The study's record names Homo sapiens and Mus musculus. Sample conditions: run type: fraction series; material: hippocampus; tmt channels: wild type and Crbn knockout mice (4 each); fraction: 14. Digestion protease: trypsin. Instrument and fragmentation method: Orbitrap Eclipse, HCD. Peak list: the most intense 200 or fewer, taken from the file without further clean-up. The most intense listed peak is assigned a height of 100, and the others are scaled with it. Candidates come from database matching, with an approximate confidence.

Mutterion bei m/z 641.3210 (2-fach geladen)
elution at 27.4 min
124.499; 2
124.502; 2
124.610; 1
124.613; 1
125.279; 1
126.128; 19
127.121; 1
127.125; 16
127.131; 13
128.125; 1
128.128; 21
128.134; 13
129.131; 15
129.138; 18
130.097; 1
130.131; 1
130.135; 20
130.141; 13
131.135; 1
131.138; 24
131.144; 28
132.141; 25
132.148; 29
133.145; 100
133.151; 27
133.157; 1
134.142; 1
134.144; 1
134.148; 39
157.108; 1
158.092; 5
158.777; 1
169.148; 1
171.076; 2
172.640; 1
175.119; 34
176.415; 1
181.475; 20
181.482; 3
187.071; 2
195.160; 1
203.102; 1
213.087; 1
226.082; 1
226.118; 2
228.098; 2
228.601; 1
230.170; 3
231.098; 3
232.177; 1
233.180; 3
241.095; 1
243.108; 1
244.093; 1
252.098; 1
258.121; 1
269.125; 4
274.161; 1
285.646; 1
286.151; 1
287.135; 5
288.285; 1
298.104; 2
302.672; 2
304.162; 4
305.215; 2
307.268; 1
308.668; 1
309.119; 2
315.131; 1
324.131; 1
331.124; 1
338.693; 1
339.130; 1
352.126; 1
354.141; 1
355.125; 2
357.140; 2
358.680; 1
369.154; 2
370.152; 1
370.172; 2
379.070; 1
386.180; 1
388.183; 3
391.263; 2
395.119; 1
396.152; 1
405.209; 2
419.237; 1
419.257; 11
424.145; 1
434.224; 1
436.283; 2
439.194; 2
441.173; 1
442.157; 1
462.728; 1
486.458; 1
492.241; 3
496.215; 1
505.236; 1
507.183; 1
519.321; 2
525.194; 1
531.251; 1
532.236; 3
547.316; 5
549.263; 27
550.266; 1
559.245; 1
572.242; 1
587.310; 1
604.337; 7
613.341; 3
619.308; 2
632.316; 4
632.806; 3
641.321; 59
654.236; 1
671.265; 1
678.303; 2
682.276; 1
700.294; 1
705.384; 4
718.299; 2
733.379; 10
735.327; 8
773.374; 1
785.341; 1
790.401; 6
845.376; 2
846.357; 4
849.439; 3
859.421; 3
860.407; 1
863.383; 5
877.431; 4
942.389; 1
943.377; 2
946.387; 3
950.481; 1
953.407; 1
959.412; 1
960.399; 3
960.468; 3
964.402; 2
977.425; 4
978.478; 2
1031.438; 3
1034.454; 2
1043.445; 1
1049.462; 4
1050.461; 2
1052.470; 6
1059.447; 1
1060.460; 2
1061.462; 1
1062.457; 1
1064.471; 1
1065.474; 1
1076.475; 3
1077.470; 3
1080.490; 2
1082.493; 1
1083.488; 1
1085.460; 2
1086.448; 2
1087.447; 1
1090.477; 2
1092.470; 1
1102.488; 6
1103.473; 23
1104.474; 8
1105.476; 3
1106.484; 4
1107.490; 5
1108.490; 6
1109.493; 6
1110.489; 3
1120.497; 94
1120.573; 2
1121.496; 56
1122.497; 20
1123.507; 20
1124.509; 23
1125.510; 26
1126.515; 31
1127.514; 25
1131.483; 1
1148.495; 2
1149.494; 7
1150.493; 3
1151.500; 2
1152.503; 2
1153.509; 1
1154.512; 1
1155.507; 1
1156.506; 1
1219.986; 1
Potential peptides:
* [TMTpro]-NQGEGSTER	99%
Modifications: a TMTpro tag on the N-terminus | Formula: C44[13C]7H85N15[15N]2O21 | Share of listed intensity explained: 55% | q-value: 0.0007 | Source protein: Acyl-CoA 6-desaturase (Fads2, Q9Z0R9) | Precursor neutral mass: 1280.627 Da | Order not shown by the fragments: none
Fragment annotation:
y1+	175.12
y2+	304.16
y3+	405.21
y4+	492.24
y5+	549.26
y6+	678.30
y7+	735.33
y8+	863.38
b1+	419.26
b2+	547.32
b3+	604.34
b4+	733.38
b5+	790.40
b6+	877.43
b7+	978.48
y1-H2O+	157.11
y1-NH3+	158.09
y2-H2O+	286.15
y2-NH3+	287.14
y3-NH3+	388.18
y5-H2O+	531.25
y5-NH3+	532.24
y7-NH3+	718.30
y8-H2O+	845.38
y8-NH3+	846.36
b3-NH3+	587.31
b5-NH3+	773.37
b6-H2O+	859.42
b6-NH3+	860.41
b7-H2O+	960.47
a1+	391.26
a2+	519.32
a4+	705.38
a6+	849.44
a7+	950.48
precursor-H2O++	632.32
precursor-NH3++	632.81
precursor++	641.32
int(GEG-H2O)	226.08
int(GEG)	244.09
int(QGE)	315.13
int(GEGS)	331.12
intact tag	305.22
tag reporter	126.13
tag reporter	127.12
tag reporter	127.13
tag reporter	127.13
tag reporter	128.13
tag reporter	128.13
tag reporter	128.13
tag reporter	129.13
tag reporter	129.14
tag reporter	130.13
tag reporter	130.14
tag reporter	130.14
tag reporter	131.14
tag reporter	131.14
tag reporter	131.14
tag reporter	132.14
tag reporter	132.15
tag reporter	133.15
tag reporter	133.15
tag reporter	133.16
tag reporter	134.14
tag reporter	134.14
tag reporter	134.15
y5+ isotope	550.27